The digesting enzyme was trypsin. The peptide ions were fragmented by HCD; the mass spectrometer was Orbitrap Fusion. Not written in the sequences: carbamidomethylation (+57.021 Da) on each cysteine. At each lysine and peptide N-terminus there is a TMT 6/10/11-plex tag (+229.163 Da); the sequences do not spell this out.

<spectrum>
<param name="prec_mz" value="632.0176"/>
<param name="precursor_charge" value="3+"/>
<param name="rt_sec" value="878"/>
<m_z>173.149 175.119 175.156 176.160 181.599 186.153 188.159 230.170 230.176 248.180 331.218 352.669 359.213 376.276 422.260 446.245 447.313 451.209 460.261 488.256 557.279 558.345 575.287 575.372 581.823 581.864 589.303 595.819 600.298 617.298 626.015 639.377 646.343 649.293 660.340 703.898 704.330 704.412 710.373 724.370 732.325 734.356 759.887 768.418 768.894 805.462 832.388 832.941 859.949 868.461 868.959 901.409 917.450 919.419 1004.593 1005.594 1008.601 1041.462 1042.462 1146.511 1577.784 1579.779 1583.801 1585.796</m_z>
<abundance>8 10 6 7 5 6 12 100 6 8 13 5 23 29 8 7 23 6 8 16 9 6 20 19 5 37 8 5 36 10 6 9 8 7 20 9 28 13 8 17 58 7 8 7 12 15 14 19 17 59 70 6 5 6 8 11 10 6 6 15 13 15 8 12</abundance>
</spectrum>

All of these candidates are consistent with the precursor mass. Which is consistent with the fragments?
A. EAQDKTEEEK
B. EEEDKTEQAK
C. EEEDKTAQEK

B - EEEDKTEQAK.

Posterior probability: 0.99
Ions assigned: 230.170: whole tag | 732.325: b4 | 581.864: y6++ | 376.276: y1 | 704.330: a4 | 447.313: y2 | 359.213: b1 | 660.340: b7++ | 575.372: y3 | 724.370: b8++ | 488.256: b2 | 805.462: y5 | 331.218: a1 | 704.412: y4 | 617.298: b3 | 639.377: y7++ | 703.898: y8++ | 460.261: a2 | 759.887: b9++ | 589.303: a3 | 768.418: y9++ | 626.015: prec-H2O+++ | 558.345: y3-NH3 | 595.819: b6++